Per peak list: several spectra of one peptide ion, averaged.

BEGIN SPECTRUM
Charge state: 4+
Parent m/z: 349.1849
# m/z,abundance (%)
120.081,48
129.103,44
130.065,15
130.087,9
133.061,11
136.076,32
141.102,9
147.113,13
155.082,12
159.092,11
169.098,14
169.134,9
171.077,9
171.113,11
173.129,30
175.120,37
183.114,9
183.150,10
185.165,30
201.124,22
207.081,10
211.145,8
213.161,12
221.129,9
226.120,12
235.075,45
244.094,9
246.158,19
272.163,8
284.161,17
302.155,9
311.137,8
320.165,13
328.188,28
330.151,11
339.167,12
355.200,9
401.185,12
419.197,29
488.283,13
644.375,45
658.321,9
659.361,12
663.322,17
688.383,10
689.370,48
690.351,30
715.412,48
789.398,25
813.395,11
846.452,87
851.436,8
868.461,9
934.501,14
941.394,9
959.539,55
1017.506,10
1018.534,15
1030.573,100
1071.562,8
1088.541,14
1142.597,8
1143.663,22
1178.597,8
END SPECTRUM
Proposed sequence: M[+15.9949]SIAIM[+15.9949]AGVLEAR 99%
Formula: C58H104N16O19S2
Intensity explained: 25%
Bond coverage: 7 of 12
Order not fixed by the main ion series: M1-S2, I3-A4, I5-M6, G8-V9, L10-E11
Peak annotations: 171.077 -> b2-CH4SO+, 175.120 -> y1+, 207.081 -> a2+, 235.075 -> b2+, 246.158 -> y2+, 272.163 -> SIA internal, 284.161 -> b3-CH4SO+, 320.165 -> a3+, 330.151 -> b3-H2O+, 355.200 -> b4-CH4SO+, 401.185 -> b4-H2O+, 419.197 -> b4+, 488.283 -> y4+, 644.375 -> y6+, 715.412 -> y7+

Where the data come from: Source organism: Escherichia coli. The data were collected using HCD fragmentation.